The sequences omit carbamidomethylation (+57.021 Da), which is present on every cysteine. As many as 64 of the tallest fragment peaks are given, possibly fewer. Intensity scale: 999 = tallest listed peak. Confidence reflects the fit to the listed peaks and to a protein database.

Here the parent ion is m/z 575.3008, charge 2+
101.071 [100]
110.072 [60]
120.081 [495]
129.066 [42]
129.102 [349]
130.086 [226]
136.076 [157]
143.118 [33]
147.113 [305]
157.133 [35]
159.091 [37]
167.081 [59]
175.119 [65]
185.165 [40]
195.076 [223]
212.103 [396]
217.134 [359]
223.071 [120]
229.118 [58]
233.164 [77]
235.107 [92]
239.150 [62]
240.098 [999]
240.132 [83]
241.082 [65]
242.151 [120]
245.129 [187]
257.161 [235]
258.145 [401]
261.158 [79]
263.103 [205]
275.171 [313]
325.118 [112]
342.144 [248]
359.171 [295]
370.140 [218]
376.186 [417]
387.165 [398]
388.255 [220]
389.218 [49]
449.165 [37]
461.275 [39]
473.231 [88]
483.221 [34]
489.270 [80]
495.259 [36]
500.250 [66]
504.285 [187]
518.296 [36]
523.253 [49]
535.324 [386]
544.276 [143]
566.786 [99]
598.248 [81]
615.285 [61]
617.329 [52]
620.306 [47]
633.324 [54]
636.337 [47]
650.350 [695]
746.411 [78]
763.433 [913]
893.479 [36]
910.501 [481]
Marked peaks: 101.071 imm Q; 120.081 imm F; 129.102 y1-H2O+; 130.086 y1-NH3+; 147.113 y1+; 212.103 a2+; 217.134 internal-PF-CO; 223.071 b2-NH3+; 229.118 internal-LD; 233.164 internal-FL-CO; 235.107 internal-DF-CO; 240.098 b2+; 242.151 internal-LQ; 245.129 internal-PF; 257.161 y2-H2O+; 258.145 y2-NH3+; 261.158 internal-FL; 263.103 internal-DF; 275.171 y2+; 359.171 a3+; 370.140 b3-NH3+; 376.186 internal-FLD; 387.165 b3+; 388.255 y3+; 389.218 internal-FLQ; 483.221 b4-NH3+; 489.270 internal-LDFL; 500.250 b4+; 504.285 y8++; 518.296 y4-NH3+; 523.253 internal-FLDF; 535.324 y4+; 566.786 prec-NH3++; 598.248 b5-NH3+; 620.306 internal-PFLDF; 633.324 y5-NH3+; 650.350 y5+; 746.411 y6-NH3+; 763.433 y6+; 893.479 y7-NH3+; 910.501 y7+
Match: [+27.9949]-NPFLDFLQK
Chance of being right: 60%
Competing matches: something else (prob. 40%)
Measured neutral mass: 1148.587 Da

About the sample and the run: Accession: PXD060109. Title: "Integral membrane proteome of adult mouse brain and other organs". Source species: Mus musculus. Sample conditions: genotype: wild type; material: skeletal muscle; extract: integral membrane fraction (carbonate-extracted); time: adult. Proteolysis was carried out with trypsin.